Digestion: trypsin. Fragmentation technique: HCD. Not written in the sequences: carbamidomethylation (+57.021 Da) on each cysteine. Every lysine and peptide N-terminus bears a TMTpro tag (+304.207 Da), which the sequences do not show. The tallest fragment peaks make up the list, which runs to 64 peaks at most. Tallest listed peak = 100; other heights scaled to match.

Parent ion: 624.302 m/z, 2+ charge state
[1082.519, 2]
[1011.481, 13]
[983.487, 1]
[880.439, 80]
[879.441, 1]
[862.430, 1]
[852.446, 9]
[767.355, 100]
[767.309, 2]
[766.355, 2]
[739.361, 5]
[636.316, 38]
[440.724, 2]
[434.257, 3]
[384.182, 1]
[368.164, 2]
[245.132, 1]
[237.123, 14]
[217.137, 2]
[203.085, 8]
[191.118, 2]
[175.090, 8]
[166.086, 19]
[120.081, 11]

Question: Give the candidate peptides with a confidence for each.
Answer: ESDMIMAF
Reliability: 99%
Alternatives: none

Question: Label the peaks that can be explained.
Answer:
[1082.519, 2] b7
[1011.481, 13] b6
[983.487, 1] a6
[880.439, 80] b5
[879.441, 1] unassigned
[862.430, 1] b5-H2O
[852.446, 9] a5
[767.355, 100] b4
[767.309, 2] unassigned
[766.355, 2] unassigned
[739.361, 5] a4
[636.316, 38] b3
[440.724, 2] unassigned
[434.257, 3] b1
[384.182, 1] unassigned
[368.164, 2] y3
[245.132, 1] internal-MI
[237.123, 14] y2
[217.137, 2] internal-MI-CO
[203.085, 8] internal-MA
[191.118, 2] unassigned
[175.090, 8] internal-MA-CO
[166.086, 19] y1
[120.081, 11] immonium F

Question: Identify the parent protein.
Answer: DmX-like protein 2 (Dmxl2, Q8BPN8), residues 2655 to 2662.

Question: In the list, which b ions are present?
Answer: b1, b3, b4, b5, b6 and b7.

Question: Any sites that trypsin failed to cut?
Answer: Zero.